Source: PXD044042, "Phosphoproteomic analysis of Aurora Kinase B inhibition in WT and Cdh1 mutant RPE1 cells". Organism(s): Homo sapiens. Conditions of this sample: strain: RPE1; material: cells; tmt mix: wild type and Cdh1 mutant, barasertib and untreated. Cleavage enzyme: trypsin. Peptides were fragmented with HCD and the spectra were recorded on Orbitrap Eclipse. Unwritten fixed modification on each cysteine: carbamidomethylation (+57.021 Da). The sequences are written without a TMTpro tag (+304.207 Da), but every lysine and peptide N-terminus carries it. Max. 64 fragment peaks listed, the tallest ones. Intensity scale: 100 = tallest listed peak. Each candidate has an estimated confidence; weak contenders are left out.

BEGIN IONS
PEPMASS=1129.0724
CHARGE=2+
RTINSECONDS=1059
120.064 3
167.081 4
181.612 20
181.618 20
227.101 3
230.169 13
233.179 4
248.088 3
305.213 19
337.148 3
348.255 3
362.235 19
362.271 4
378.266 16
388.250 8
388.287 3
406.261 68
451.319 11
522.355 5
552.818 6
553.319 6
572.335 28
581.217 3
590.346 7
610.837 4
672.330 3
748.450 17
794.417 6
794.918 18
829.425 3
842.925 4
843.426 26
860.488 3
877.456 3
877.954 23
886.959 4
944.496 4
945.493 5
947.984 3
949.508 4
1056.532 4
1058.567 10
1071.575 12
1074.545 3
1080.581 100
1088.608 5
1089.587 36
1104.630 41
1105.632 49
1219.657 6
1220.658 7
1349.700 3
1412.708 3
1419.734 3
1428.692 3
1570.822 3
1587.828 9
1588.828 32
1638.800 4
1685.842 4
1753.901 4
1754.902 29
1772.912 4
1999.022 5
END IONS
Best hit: TPS(ph)PAAEDAREPEAK, probability 99%
Theoretical neutral mass: 2256.1284 Da | Backbone bonds with an ion: 8 of 14 | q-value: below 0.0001 | Protein match: Symplekin (SYMPK, Q92797) | Precursor neutral mass: 2256.130 Da
Assignments: 305.213: intact tag; 378.266: a1; 406.261: b1; 451.319: y1; 522.355: y2; 552.818: y7++; 553.319: y7++ isotope; 572.335: b3-H3PO4; 748.450: y4; 794.417: y12++; 877.456: y14-H3PO4++; 1104.630: y7; 1105.632: y7 isotope; 1219.657: y8; 1220.658: y8 isotope; 1419.734: y10; 1587.828: y12; 1753.901: y14-H3PO4